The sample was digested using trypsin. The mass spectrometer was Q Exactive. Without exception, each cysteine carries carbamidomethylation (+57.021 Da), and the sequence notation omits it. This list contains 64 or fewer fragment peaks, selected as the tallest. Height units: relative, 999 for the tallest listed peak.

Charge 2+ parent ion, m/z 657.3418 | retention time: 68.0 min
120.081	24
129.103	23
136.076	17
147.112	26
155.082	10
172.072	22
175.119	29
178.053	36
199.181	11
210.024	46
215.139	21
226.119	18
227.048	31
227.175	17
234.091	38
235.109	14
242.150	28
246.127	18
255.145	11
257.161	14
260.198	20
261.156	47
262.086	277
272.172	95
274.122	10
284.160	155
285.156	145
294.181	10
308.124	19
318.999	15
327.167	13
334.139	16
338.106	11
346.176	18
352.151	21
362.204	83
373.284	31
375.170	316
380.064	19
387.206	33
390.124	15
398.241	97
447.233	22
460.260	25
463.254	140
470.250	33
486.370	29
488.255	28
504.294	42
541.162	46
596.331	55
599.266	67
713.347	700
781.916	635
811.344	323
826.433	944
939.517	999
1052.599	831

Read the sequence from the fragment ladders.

The uncharged mass of the precursor at m/z 657.3418 (2+) is 1312.669 Da.

Stepping through the y ions from the C-terminus, beginning from water plus a proton (19.018):
y1 147.112: +128.094 = K
y2 261.156: +114.044 = N
y3 362.204: +101.048 = T
y4 463.254: +101.050 = T
y6 713.347: +250.093 = a gap that could be S + Y
y7 826.433: +113.086 = L/I
y8 939.517: +113.084 = L/I
y9 1052.599: +113.082 = L/I
The whole peptide (MH+) lies 261.08 above the last y ion, matching a gap that could be C(+57.02) + T, or M(+15.99) + N

Beginning at a proton (1.007), read the b ions from the N-terminus:
b2 262.086: +261.079 = a gap that could be C(+57.02) + T, or M(+15.99) + N
b3 375.170: +113.084 = L/I
b4 488.255: +113.085 = L/I

Reading, N- to C-terminus: {261.079}LLL{250.093}TTNK (unresolved stretches are given as masses). Each L may be isoleucine.

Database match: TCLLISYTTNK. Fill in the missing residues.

261.079: TC[Carbamidomethyl], 261.078 by calculation
250.093: SY, 250.095 by calculation
The peptide's calculated mass is 1312.670 Da.

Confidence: 99%
Peak annotations: 147.11 y(1)+ | 261.16 y(2)+ | 362.20 y(3)+ | 463.25 y(4)+ | 713.35 y(6)+ | 826.43 y(7)+ | 939.52 y(8)+ | 1052.60 y(9)+ | 262.09 b(2)+ | 375.17 b(3)+ | 488.26 b(4)+ | 129.10 y(1)-H2O+ | 234.09 a(2)+ | 460.26 a(4)+ | 199.18 internal LL-CO | 227.18 internal LL | 246.13 internal CL-CO | 274.12 internal CL | 334.14 internal SYT-H2O | 352.15 internal SYT | 387.21 internal CLL | 136.08 imm Y